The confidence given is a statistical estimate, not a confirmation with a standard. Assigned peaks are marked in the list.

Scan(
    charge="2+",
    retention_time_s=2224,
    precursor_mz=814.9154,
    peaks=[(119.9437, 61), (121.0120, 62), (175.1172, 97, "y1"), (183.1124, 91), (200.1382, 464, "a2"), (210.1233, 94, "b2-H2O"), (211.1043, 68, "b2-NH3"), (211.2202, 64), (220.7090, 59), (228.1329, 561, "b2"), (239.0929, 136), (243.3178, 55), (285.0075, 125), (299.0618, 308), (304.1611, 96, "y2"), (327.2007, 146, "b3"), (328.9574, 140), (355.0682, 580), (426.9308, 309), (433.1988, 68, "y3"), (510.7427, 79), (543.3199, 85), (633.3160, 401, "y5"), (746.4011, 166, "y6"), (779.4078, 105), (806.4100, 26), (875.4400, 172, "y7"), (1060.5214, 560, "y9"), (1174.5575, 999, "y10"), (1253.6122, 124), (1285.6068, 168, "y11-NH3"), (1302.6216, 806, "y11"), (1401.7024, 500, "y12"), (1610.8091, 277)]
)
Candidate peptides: {"QVVQNGQELSIEER": "99%"}
PTMs: none; Elemental formula: C67H113N21O26; Error: -0.2 ppm; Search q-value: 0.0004; Source protein: 14-3-3 domain-containing protein (GSPATT00027373001, A0EIA3); Location: 29-42; Residues whose order the peaks leave open: Q1-V2, G6-Q7, S10-I11

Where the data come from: This sample is of Paramecium tetraurelia origin. Protease for the digest: trypsin. Instrument used: timsTOF Pro 2.